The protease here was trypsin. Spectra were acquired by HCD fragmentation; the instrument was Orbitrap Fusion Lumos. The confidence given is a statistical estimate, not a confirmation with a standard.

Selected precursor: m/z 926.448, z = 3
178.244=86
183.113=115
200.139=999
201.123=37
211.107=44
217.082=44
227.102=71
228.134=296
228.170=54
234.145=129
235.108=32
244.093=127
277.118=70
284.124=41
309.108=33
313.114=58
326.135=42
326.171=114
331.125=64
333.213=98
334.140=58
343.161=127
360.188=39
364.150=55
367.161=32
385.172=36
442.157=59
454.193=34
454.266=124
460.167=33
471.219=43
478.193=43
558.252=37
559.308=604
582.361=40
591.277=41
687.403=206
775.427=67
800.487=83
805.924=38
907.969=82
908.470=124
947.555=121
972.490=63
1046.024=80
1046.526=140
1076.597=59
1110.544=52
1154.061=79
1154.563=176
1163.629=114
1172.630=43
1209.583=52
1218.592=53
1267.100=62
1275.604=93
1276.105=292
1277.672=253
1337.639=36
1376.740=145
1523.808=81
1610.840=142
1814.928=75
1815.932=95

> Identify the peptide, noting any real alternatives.
NIDQSEFEGFSFVNSEFLKPEVKS, probability 99%

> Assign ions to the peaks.
200.14 a2 | 559.31 y5 | 228.13 b2 | 1277.67 y11 | 687.40 y6 | 1154.56 y20(2+) M+1 | 1376.74 y12 | 1610.84 y14 | 1046.53 y18(2+) M+1 | 234.15 y2 | 343.16 b3 | 244.09 DQ internal | 454.27 KPEV internal | 908.47 y16(2+) M+1 | 947.56 y8 | 326.17 PEV internal | 1163.63 y10 | 333.21 y3 | 1815.93 y16 M+1 | 1275.60 y22(2+) | 800.49 y7 | 907.97 y16(2+) | 1523.81 y13 | 1046.02 y18(2+) | 1154.06 y20(2+) | 1814.93 y16 | 227.10 PE internal | 277.12 EF internal | 331.13 DQS internal | 972.49 y17(2+) | 1267.10 y22-NH3(2+) | 1076.60 y9 | 334.14 FEG internal | 313.11 DQS-H2O internal | 364.15 SEF internal | 228.17 VK internal | 1110.54 y19(2+) | 1209.58 y21-NH3(2+) | 211.11 b2-NH3 | 217.08 SE internal | 478.19 NSEF internal | 471.22 b4 | 326.14 b3-NH3 | 805.92 y14(2+) | 558.25 b5 | 454.19 b4-NH3 | 460.17 DQSE internal | 235.11 FS internal

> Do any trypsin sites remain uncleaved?
1: after K23.